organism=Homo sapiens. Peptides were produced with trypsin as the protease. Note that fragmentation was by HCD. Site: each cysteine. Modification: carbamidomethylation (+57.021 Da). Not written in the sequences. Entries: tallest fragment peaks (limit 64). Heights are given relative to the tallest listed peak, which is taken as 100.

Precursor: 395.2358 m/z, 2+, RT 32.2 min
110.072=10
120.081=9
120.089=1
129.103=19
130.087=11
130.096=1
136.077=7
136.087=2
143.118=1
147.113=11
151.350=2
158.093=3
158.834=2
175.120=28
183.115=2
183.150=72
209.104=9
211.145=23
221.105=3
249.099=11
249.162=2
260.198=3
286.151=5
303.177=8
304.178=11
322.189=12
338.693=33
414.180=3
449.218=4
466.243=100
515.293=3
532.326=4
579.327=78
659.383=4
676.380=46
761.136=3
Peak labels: immonium Y (136.077), y1-NH3 (158.093), y1 (175.120), a2 (183.150), b2 (211.145), y2-NH3 (286.151), y2 (303.177), y5^2 (338.693), y3-NH3 (449.218), y3 (466.243), y4 (579.327), y5 (676.380)
Top candidate: LPIYQR
Probability correct: 0.99
Close rivals: none found
Mods: none
Chemical formula: C37H60N10O9
Calculated monoisotopic mass: 788.4545 Da
Explained intensity: 74%
Backbone bonds with an ion: 5 of 5
Protein: Hyaluronidase-4 (HYAL4, Q2M3T9)
Protein's organism: Homo sapiens